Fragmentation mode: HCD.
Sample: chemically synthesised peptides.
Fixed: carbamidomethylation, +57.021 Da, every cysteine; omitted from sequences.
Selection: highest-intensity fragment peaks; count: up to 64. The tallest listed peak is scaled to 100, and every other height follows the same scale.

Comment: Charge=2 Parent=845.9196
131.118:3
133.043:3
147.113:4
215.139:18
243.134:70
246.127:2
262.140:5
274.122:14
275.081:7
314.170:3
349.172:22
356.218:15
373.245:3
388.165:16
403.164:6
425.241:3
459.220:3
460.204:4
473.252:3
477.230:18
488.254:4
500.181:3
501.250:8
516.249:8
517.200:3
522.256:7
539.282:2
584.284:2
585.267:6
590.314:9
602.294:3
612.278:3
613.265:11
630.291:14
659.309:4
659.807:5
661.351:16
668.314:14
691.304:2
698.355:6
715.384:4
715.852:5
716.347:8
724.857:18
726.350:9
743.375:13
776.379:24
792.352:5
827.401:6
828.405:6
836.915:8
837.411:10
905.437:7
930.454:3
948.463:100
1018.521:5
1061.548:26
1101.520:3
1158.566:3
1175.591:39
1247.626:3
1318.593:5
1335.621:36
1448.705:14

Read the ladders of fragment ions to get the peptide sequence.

The precursor sits at m/z 845.9196 with charge 2+, so the neutral mass is 1689.825 Da.

Stepping through the y ions from the C-terminus, beginning from water plus a proton (19.018):
y1 147.113: +128.095 = K
y2 262.140: +115.027 = D
y3 349.172: +87.032 = S
y4 477.230: +128.058 = Q
y5 590.314: +113.084 = L/I
y6 661.351: +71.037 = A
y7 776.379: +115.028 = D
y9 948.463: +172.084 = tentatively A + T, order unknown
y10 1061.548: +113.085 = L/I
y11 1175.591: +114.043 = N
y12 1335.621: +160.030 = C(+57.02)
y13 1448.705: +113.084 = L/I
Gap from the last y ion to MH+: 242.13 = tentatively E + L/I, or K + N, order unknown

Here is the b series, read from the N-terminus and starting from a proton (1.007):
b2 243.134: +242.127 = tentatively E + L/I, or K + N, order unknown
b3 356.218: +113.084 = L/I
b4 516.249: +160.031 = C(+57.02)
b5 630.291: +114.042 = N
b6 743.375: +113.084 = L/I
b 1101.520: +358.145 = a gap of unknown composition

What the steps support is <gap 242.127>LCNL<gap 172.084>DALQSDK; they leave the rest open. I and L are not distinguished.

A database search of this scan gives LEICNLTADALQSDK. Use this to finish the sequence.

LE weighs 242.127, for the gap of 242.127.
TA weighs 172.085, for the gap of 172.084.
Its calculated mass is 1689.824 Da, and the precursor gives 1689.825.

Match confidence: 99%
Fragment matches:
133.043	Imm-C(cam)
147.113	y1
215.139	a2
243.134	b2
246.127	internal-IC-CO
262.140	y2
274.122	internal-IC
275.081	internal-CN
349.172	y3
356.218	b3
388.165	internal-ICN
403.164	internal-EIC
459.220	y4-H2O
460.204	y4-NH3
477.230	y4
488.254	a4
501.250	internal-ICNL
516.249	b4
590.314	y5
602.294	a5
612.278	b5-H2O
613.265	b5-NH3
630.291	b5
659.309	y12-H2O^2
659.807	y12-NH3^2
661.351	y6
668.314	y12^2
715.384	a6
715.852	y13-H2O^2
716.347	y13-NH3^2
724.857	y13^2
726.350	b6-NH3
743.375	b6
776.379	y7
827.401	b7-NH3
836.915	prec-H2O^2
837.411	prec-NH3^2
930.454	y9-H2O
948.463	y9
1061.548	y10
1101.520	b10
1158.566	y11-NH3
1175.591	y11
1318.593	y12-NH3
1335.621	y12
1448.705	y13